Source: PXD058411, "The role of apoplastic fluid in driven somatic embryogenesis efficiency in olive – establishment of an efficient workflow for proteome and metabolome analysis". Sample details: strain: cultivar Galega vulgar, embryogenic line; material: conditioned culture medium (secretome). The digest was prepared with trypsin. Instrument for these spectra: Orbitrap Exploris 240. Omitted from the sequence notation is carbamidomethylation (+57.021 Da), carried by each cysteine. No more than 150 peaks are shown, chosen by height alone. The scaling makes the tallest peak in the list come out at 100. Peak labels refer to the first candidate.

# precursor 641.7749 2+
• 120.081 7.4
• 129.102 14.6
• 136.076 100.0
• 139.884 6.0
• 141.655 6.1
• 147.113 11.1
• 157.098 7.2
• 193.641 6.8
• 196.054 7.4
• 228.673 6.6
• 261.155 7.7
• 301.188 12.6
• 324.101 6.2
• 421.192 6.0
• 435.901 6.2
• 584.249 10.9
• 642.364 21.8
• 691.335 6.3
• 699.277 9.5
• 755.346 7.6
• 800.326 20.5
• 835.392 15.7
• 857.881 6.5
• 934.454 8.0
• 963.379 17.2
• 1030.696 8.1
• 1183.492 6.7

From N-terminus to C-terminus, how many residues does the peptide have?
10 residues long.

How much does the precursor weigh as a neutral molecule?
Multiplying (m/z − 1.00728) by 2 gives a neutral mass of 1281.535 Da.

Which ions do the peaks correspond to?
y1 +K = 147.113, y2 +N = 261.155, y3 +C = 421.192, y4 +Y = 584.249, y5 +D = 699.277, y6 +T = 800.326, y7 +Y = 963.379, y9 +GY = 1183.492, b2 +VG = 157.098, a2 = 129.102, YC internal = 324.101, imm(Y) = 136.076

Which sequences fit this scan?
{"VGYYTDYCNK": "99%"}

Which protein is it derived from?
chitinase (OLEA9_A060505, A0A8S0PUT7), residues 254 to 263.

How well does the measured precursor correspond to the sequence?
The calculated m/z is 641.7741, so the error is +1.3 ppm.

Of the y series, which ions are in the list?
y1, y2, y3, y4, y5, y6, y7 and y9.

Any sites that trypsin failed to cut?
It has none.